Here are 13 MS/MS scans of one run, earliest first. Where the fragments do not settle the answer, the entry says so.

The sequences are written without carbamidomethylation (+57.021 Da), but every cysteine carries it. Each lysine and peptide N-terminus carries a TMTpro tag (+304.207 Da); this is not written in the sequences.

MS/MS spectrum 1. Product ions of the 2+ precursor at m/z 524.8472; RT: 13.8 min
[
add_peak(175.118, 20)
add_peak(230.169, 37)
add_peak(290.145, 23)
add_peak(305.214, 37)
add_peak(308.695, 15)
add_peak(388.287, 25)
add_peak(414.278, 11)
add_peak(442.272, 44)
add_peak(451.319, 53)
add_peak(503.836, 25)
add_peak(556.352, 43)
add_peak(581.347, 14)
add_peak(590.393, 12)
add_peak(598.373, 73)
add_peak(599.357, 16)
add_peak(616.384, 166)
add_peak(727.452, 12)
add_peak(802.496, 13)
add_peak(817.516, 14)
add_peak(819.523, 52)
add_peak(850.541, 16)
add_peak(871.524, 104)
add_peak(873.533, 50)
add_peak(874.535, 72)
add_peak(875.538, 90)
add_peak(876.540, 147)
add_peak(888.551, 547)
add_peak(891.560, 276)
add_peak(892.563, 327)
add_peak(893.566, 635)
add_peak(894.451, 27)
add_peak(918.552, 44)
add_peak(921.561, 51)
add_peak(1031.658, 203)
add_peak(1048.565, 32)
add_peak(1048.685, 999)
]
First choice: no peptide assigned

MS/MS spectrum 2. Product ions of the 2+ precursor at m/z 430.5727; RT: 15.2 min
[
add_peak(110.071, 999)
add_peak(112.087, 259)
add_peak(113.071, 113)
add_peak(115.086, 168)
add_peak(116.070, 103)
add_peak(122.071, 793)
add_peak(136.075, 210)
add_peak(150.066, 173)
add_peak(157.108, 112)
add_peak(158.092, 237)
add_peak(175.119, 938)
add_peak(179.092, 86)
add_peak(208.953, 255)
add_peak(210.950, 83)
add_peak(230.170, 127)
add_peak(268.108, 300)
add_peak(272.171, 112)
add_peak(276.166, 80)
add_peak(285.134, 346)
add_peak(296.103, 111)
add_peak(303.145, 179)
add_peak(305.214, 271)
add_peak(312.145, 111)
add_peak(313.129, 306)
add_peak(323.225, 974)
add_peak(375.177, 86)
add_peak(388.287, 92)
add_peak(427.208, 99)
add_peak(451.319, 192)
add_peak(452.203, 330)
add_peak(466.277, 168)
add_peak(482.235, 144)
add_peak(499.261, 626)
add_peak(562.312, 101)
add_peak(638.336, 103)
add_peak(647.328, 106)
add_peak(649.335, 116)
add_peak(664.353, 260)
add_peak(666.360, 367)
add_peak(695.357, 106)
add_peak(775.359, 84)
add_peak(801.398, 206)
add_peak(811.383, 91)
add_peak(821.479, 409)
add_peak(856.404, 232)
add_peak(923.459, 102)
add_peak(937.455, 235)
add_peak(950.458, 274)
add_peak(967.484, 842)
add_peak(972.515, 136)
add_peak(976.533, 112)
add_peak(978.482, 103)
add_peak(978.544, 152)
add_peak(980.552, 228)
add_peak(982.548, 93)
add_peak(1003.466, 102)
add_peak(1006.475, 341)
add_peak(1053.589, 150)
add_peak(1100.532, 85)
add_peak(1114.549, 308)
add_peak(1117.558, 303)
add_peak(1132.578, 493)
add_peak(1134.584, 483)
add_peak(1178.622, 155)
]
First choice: unidentified

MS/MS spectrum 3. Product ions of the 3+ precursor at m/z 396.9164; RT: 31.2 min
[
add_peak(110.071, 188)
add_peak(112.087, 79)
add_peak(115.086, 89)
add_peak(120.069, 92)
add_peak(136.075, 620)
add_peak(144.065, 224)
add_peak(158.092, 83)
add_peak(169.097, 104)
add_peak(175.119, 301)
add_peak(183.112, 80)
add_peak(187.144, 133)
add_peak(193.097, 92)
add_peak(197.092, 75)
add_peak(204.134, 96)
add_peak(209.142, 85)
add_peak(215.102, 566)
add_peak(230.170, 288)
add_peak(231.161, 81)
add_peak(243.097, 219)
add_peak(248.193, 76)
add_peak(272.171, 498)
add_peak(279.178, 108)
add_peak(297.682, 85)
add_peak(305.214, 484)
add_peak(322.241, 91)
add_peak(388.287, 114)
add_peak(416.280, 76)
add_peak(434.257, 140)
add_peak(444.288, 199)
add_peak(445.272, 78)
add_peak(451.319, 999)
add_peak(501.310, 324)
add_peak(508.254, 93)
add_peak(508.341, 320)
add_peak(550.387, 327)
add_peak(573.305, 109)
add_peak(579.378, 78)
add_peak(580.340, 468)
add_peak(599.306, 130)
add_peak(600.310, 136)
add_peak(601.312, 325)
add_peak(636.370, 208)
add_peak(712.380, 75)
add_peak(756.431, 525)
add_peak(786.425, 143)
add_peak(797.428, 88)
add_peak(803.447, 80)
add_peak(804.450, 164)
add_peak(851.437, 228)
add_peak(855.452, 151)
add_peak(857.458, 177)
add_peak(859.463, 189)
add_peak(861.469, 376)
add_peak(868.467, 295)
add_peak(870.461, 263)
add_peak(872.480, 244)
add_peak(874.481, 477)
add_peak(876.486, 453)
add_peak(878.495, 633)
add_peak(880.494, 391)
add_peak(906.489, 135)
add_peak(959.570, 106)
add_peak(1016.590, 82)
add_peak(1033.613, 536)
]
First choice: no reliable match

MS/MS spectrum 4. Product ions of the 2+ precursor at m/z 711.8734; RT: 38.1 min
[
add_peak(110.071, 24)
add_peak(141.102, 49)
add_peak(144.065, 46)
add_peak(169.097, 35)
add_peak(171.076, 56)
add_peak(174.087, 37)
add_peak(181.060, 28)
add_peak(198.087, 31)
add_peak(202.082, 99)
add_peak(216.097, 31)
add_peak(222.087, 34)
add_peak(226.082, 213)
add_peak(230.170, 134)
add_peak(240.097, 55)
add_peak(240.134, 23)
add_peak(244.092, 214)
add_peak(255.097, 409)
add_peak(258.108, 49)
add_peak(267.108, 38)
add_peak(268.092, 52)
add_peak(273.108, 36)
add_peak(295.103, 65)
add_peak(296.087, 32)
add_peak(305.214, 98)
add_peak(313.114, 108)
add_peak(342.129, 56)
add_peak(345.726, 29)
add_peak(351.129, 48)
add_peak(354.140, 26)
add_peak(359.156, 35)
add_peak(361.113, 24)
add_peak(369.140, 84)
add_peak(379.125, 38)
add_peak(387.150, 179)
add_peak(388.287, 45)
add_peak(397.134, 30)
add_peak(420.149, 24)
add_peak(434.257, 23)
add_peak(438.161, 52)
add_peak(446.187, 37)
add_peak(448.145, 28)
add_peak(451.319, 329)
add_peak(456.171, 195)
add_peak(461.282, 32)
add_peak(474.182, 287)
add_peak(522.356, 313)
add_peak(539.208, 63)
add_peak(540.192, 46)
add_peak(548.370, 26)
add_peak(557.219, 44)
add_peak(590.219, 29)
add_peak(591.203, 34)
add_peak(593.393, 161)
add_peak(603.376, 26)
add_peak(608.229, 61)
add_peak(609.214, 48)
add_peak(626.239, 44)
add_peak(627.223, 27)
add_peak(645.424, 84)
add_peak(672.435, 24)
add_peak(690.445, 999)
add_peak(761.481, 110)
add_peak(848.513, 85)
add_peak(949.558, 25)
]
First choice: unidentified

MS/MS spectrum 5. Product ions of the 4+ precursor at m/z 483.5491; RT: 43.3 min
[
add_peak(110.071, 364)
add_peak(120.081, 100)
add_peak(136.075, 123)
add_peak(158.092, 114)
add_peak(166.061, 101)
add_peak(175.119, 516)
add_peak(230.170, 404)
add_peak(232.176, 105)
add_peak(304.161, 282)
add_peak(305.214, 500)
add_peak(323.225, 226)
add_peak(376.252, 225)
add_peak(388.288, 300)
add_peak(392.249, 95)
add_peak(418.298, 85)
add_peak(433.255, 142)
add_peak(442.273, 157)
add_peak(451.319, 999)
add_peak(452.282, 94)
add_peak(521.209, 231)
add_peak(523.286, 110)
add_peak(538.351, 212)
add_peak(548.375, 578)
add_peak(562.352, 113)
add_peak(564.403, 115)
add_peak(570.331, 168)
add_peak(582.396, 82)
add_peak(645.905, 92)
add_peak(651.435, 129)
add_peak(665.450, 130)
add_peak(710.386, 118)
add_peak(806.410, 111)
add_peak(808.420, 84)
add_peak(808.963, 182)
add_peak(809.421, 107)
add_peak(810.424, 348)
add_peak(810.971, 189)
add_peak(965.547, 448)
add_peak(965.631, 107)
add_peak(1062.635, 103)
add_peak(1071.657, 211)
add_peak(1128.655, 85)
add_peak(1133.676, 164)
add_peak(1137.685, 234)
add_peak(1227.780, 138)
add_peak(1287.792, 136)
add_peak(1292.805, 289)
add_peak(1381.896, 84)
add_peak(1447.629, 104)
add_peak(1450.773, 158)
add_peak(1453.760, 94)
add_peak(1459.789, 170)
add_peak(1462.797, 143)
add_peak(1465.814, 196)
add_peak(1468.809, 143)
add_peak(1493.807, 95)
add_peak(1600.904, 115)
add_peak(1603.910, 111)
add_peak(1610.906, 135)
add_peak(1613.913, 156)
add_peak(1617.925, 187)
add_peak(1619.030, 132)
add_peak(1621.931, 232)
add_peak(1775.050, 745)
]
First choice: KTLDKEER
Est. probability: 65%
Lower-ranked matches: none of these, probability 35%
Ion assignments: y1 +R 175.119 | y2 +E 304.161 | y4^2+ +KE 433.255 | y1-NH3 158.092 | cleaved tag 305.214

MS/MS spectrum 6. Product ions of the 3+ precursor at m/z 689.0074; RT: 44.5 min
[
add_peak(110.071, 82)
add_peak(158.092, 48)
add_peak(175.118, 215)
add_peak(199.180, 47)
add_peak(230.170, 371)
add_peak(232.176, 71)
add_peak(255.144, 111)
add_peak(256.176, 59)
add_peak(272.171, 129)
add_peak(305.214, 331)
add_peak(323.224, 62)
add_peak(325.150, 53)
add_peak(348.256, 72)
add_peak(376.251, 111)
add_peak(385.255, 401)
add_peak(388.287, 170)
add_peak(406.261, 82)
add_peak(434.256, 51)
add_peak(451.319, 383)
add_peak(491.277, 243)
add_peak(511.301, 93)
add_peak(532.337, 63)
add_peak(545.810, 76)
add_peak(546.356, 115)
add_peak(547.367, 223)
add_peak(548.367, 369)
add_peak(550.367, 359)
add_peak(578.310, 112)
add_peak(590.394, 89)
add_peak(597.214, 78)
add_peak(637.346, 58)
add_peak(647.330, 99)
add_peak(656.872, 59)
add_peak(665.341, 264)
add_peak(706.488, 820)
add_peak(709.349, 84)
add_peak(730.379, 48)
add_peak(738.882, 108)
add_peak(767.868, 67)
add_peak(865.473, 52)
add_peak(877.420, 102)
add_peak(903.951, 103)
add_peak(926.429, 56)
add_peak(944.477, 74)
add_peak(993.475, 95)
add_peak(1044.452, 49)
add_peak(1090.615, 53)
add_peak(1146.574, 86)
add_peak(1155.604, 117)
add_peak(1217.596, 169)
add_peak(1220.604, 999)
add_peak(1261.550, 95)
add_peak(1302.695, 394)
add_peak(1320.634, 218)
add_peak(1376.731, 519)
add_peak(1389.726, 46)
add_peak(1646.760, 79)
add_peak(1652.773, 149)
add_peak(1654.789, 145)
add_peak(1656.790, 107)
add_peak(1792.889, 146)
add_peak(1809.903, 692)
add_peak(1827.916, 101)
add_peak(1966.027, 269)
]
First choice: unknown

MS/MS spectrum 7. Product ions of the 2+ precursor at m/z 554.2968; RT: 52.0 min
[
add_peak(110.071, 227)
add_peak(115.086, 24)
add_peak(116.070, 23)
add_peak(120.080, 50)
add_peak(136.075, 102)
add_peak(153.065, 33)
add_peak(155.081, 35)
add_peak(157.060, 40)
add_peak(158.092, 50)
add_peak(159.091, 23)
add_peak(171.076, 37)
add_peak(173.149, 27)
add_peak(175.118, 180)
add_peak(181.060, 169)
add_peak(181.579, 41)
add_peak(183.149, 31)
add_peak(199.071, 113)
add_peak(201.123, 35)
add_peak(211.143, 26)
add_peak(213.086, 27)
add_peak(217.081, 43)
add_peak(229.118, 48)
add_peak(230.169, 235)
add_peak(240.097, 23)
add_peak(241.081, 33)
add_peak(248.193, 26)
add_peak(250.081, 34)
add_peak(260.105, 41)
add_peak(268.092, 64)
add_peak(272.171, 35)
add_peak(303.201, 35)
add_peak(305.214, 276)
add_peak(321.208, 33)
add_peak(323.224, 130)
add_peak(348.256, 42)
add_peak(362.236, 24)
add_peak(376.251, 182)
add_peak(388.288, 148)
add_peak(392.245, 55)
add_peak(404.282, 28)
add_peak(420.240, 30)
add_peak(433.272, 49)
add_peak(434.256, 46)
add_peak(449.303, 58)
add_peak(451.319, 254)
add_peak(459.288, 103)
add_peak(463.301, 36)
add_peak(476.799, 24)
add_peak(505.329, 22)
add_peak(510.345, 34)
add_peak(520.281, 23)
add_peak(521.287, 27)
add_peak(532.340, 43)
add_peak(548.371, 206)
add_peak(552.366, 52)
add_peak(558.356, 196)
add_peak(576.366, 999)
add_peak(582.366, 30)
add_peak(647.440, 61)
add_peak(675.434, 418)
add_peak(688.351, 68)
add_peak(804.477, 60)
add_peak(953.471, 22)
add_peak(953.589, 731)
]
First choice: not identified

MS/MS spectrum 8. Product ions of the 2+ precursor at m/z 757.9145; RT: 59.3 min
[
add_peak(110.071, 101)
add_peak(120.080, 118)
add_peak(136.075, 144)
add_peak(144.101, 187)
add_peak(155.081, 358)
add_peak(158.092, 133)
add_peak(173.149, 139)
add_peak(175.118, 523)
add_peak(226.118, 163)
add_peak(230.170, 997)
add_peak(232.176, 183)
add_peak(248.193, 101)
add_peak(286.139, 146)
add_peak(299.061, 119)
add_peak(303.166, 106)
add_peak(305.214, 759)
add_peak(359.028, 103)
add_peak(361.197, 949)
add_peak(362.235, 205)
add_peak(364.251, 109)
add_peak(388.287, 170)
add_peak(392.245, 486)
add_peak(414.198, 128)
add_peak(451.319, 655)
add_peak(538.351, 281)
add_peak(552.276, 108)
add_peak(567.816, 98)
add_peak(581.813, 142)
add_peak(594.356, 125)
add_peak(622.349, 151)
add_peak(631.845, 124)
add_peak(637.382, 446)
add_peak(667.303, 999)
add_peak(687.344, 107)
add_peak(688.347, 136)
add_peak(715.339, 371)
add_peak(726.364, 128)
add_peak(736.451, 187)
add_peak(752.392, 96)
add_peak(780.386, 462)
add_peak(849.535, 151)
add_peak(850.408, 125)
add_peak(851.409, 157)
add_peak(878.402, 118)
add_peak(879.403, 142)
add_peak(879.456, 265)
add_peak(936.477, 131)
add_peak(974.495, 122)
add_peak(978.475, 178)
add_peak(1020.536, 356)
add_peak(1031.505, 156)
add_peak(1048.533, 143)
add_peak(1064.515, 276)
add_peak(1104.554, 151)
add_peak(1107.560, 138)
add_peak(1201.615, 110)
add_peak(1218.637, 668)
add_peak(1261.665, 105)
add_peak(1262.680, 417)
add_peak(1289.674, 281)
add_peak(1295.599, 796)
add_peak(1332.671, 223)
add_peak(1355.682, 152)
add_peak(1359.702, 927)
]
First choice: SYCYVSK
Est. probability: 75%
Lower-ranked matches: none of these, probability 25%
Ion assignments: y1 +K 451.319 | y2 +S 538.351 | b1 +S 392.245 | b3 +YC 715.339 | b4 +Y 878.402 | a1 364.251 | a3 687.344 | a4 850.408 | immonium Y 136.075 | cleaved tag 305.214

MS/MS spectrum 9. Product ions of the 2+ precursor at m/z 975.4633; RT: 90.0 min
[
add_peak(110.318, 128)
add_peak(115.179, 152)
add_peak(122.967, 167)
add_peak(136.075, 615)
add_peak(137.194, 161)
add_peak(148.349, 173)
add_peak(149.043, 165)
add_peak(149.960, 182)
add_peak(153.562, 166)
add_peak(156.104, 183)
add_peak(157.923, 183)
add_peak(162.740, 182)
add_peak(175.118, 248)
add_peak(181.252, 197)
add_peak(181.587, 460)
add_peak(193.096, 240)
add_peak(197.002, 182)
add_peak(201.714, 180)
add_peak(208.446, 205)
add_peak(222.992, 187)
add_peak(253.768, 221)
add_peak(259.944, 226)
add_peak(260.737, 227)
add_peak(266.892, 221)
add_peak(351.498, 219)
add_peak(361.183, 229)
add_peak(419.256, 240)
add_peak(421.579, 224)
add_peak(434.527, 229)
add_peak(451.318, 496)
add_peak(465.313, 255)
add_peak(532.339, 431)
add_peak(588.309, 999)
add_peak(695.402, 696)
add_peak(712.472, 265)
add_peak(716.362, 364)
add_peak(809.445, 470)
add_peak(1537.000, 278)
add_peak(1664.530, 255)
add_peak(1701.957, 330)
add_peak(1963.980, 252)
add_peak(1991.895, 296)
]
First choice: no confident match

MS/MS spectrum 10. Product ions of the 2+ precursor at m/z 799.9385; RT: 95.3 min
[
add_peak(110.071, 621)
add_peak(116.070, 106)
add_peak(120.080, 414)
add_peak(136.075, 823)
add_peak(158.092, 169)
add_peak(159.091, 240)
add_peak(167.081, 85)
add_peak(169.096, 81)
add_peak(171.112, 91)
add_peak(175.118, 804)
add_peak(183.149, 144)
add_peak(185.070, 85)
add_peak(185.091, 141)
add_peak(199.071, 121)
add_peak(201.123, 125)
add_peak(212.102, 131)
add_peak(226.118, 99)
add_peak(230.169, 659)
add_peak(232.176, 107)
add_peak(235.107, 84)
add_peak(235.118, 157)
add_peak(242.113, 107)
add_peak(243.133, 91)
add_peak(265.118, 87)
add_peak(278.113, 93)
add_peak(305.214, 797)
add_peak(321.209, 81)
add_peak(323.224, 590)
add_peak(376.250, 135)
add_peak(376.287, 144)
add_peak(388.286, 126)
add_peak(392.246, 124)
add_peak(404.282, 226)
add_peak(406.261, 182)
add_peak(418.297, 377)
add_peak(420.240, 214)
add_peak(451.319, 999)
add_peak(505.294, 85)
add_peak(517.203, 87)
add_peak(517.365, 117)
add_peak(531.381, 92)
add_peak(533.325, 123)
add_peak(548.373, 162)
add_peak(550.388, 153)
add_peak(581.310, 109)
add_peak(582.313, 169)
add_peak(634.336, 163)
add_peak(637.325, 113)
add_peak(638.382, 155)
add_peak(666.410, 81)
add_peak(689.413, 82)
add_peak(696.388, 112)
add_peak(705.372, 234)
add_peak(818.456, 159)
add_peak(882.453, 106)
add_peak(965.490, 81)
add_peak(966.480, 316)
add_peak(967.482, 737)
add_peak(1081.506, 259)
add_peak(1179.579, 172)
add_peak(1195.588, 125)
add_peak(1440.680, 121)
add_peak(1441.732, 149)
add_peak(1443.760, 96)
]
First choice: unassigned

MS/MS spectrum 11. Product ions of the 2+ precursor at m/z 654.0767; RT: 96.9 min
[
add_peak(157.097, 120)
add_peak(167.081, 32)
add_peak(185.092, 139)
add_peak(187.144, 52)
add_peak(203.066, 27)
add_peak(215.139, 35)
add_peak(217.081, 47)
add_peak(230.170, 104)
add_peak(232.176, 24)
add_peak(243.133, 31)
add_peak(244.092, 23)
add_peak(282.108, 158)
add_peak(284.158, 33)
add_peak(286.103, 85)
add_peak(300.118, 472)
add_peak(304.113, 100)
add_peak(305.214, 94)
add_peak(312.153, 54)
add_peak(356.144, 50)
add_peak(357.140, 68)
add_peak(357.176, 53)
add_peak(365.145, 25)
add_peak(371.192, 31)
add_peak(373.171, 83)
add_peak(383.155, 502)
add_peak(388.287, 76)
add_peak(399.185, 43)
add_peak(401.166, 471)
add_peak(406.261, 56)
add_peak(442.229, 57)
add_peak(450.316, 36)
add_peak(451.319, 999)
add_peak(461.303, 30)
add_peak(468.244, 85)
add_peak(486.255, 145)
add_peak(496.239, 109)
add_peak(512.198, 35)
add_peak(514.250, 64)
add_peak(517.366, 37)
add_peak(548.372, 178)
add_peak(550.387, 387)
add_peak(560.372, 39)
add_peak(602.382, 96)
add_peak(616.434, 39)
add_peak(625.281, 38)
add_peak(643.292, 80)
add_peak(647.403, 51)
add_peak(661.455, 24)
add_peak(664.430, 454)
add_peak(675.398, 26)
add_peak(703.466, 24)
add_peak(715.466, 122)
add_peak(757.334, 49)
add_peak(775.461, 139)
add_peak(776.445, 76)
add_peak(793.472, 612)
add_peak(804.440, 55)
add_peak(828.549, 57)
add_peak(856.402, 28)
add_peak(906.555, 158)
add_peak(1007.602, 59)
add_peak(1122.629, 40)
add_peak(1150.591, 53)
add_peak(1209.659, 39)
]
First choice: no reliable match

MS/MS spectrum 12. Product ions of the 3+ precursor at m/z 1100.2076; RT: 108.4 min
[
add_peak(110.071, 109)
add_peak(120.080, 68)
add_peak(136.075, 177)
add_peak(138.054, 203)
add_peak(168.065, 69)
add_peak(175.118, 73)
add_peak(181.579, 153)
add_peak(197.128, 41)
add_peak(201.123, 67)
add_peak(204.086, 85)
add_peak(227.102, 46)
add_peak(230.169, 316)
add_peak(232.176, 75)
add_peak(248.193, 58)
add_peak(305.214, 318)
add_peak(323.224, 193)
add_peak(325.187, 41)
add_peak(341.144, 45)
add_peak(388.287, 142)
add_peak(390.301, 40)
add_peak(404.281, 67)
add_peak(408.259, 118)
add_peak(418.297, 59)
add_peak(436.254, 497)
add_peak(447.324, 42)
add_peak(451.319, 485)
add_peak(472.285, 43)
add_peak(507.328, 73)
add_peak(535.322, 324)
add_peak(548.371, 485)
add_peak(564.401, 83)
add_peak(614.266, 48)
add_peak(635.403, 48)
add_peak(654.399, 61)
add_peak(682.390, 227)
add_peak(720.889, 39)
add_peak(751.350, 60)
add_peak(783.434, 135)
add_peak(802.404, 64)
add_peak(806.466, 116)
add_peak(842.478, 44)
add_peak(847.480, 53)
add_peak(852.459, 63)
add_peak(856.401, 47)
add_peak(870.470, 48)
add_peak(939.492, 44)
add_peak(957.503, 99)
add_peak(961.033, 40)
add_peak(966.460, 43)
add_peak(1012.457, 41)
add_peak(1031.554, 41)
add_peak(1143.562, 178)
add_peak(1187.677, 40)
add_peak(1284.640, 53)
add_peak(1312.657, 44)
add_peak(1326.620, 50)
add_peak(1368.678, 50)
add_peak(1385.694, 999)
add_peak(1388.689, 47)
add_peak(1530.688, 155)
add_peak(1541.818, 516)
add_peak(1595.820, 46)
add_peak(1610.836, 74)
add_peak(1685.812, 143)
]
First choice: no reliable match

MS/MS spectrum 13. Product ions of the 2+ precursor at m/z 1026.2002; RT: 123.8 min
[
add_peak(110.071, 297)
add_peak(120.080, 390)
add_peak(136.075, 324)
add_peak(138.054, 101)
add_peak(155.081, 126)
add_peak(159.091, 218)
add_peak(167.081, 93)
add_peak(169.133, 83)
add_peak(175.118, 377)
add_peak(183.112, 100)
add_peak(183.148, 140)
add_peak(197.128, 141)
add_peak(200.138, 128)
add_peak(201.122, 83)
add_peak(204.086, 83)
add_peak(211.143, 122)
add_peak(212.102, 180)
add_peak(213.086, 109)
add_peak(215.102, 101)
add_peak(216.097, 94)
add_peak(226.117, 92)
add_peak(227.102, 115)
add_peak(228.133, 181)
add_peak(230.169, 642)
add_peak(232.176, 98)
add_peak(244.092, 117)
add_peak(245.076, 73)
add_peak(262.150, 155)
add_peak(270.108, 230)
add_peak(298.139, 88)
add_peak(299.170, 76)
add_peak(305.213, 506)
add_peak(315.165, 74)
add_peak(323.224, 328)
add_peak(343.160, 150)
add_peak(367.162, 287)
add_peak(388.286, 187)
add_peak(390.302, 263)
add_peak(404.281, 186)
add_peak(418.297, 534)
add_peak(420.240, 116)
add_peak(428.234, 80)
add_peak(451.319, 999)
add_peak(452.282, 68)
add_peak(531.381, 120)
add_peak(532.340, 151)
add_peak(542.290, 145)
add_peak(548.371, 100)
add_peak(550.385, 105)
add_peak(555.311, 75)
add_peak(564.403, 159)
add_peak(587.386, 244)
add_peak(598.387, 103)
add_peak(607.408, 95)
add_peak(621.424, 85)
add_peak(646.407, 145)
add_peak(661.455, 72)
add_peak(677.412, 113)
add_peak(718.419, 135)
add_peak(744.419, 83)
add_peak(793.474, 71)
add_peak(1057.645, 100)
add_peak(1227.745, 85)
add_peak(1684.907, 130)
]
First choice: unknown

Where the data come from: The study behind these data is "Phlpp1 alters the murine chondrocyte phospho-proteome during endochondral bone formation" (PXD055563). The sample under study is from Mus musculus. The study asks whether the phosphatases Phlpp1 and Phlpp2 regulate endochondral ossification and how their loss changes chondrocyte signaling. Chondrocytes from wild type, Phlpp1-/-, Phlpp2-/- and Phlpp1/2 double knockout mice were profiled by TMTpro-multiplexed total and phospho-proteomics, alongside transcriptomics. Recorded for this sample: material: chondrocytes; extract: total protein (unenriched); fraction: 11. The proteins had been digested by trypsin. Instrument used: Orbitrap Fusion Lumos.